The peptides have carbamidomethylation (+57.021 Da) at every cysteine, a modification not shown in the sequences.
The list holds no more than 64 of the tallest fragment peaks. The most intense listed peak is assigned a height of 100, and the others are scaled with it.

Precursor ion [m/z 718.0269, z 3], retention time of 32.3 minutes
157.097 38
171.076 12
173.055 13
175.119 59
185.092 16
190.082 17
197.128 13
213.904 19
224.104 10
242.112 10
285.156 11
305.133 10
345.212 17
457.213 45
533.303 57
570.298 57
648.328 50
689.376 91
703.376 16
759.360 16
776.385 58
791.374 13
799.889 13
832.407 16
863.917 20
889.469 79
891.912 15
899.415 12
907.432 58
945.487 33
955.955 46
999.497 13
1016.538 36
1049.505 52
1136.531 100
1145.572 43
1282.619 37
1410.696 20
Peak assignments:
1136.531 → b13
907.432 → y18++
955.955 → y19++
1145.572 → y10
1282.619 → y11
1016.538 → y9
945.487 → y8
863.917 → y17++
1410.696 → y13
832.407 → y7
703.376 → y6
799.889 → y15++
791.374 → y15-NH3++
999.497 → y9-NH3
224.104 → internal-PSG-H2O
242.112 → internal-PSG
What it could be: {"AAVPSGASTGAHEAIELRDGDK": 0.99}
PTMs: none | Calculated mass: 2151.0556 Da | Matched intensity: 39% | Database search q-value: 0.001 | Order taken from the database: A1-V3, G6-A7, S8-T9, G10-A11, L17-K22

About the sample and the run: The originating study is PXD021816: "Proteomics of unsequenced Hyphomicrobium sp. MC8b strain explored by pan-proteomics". The sample was prepared from Hyphomicrobium sp. MC8b. Sample details: strain: MC8b; material: cells; medium: mineral minimal medium; time: exponential phase; genome: PRJEB40967. Digest: trypsin. MS/MS acquired on Q Exactive HF.